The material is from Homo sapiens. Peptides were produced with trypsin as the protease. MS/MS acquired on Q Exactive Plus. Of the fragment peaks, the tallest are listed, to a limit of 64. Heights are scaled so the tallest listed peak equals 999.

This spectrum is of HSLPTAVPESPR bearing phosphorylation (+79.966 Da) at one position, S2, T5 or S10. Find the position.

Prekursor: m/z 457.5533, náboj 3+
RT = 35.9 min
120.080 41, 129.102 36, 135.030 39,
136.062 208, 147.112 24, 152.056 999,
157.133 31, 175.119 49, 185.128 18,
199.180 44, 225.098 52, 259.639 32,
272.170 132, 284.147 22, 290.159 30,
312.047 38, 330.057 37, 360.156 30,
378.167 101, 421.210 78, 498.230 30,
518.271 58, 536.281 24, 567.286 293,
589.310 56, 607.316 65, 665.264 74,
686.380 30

The site is S10: HSLPTAVPES(ph)PR. A modification at S10 accounts for b(5) at 536.281, b(6) at 607.316 and y(5) at 665.264, whereas one at T5 does not. The ion evidence from b(2) at 225.098, b(6) at 607.316 and y(5) at 665.264 matches a modified S10 and not a modification on S2.

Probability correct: 99%
Marked peaks: 567.286 y(5)-H3PO4, 272.170 y(2), 665.264 y(5), 607.316 b(6), 518.271 b(5)-H2O, 589.310 b(6)-H2O, 225.098 b(2), 175.119 y(1), 259.639 b(5)-H2O²⁺, 536.281 b(5), 284.147 y(5)-H3PO4²⁺